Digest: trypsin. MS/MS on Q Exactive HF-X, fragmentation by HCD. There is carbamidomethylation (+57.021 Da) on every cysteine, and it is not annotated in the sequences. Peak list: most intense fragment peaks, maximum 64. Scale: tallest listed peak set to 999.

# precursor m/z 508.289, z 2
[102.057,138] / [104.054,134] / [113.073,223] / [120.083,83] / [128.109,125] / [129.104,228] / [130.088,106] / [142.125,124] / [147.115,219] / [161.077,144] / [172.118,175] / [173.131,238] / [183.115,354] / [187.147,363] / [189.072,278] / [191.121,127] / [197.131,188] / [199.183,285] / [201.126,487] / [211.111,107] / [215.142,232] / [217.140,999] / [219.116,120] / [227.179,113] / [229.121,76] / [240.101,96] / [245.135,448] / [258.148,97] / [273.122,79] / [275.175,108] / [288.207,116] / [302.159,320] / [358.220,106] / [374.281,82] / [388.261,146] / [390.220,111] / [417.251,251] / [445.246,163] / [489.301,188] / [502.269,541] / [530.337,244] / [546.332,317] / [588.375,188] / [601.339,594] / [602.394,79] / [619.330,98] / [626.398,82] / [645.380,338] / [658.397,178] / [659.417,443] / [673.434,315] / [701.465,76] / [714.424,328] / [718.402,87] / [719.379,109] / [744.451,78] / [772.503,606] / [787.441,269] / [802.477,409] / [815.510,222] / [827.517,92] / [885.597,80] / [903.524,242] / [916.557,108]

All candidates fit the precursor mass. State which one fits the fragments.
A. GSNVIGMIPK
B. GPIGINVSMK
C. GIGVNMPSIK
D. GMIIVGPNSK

The answer is GMIIVGPNSK, option D. Ion types: b and y; matched: 2 for A, 1 for B, 1 for C and 7 for D.

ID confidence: 99%
Ion assignments: 147.115: y1 +K; 445.246: y4 +PNS; 502.269: y5 +G; 601.339: y6 +V; 714.424: y7 +I; 827.517: y8 +I; 189.072: b2 +GM; 302.159: b3 +I; 129.104: y1-H2O; 130.088: y1-NH3; 161.077: a2; 358.220: internal MII; 104.054: imm. M
Another precursor seems to contribute: LTEATLLQK, 2+, precursor 508.81. Ions: 215.142: b2; 275.175: y2; 388.261: y3; 602.394: y5; 673.434: y6; 802.477: y7; 903.524: y8